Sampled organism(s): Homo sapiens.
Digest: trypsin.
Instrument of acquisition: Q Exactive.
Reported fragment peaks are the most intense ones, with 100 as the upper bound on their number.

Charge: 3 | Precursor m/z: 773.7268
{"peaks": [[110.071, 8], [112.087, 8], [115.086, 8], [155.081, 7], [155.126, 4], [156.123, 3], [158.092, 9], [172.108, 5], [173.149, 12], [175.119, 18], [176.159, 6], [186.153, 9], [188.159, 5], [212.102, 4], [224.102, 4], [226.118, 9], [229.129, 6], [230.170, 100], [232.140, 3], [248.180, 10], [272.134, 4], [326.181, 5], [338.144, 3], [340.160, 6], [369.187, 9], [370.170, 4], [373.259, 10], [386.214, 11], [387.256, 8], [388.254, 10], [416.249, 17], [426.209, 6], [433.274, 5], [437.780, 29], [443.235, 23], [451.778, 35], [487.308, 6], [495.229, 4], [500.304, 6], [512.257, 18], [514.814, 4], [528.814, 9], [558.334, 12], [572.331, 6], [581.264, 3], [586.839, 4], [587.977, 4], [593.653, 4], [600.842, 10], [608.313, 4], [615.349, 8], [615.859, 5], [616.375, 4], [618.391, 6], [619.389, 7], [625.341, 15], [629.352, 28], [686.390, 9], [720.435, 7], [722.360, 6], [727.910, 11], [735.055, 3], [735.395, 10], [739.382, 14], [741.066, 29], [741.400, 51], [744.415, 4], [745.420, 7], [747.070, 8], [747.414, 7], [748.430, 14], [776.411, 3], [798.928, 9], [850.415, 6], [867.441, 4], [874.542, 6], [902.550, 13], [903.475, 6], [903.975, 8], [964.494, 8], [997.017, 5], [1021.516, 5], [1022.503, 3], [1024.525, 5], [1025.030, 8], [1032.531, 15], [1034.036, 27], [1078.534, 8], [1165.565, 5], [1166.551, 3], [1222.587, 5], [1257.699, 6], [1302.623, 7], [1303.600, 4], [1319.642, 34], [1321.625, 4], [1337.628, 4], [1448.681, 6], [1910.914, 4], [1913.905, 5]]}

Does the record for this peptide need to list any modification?
Yes, the peptide carries a TMT 6/10/11-plex tag on the N-terminus, a TMT 6/10/11-plex tag on K2 and phosphorylation on S13.

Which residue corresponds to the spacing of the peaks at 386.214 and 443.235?
The gap comes to 57.021. The residue that fits is glycine (G), residue mass 57.021.

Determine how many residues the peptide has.
18 residues long.

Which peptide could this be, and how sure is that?
[TMT6plex]-WK[TMT6plex]EPGSGGPQNLS[Phospho]GPGGR 0.99

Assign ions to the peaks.
112.087	imm(R-NH3)
155.081	int(PG)
158.092	y1-NH3
175.119	y1
212.102	int(GGP)
226.118	int(PQ)
230.170	whole tag
232.140	y2
272.134	y3-NH3
340.160	int(PQN)
369.187	y4-NH3
386.214	y4
387.256	b2 2+
388.254	a1
416.249	b1
426.209	y5-NH3
443.235	y5
451.778	b3 2+
487.308	int(K[TMT6plex]E)
500.304	b4 2+
512.257	y6-H3PO4
528.814	b5 2+
572.331	b6 2+
600.842	b7 2+
625.341	y7-H3PO4
629.352	b8 2+
739.382	y8-H3PO4
741.066	prec-H3PO4 3+
741.400	prec-H3PO4 3+ iso1
798.928	b11 2+
867.441	y9-H3PO4
902.550	b3
903.475	y17-H3PO4 2+
903.975	y17-H3PO4 2+ iso1
964.494	y10-H3PO4
1021.516	y11-H3PO4
1078.534	y12-H3PO4
1165.565	y13-H3PO4
1222.587	y14-H3PO4
1257.699	b8
1319.642	y15-H3PO4
1448.681	y16-H3PO4

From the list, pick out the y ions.
y1, y2, y4 and y5.

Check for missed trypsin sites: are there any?
It contains 1, located after K2.

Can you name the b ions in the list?
b1, b2, b3, b4, b5, b6, b7, b8 and b11.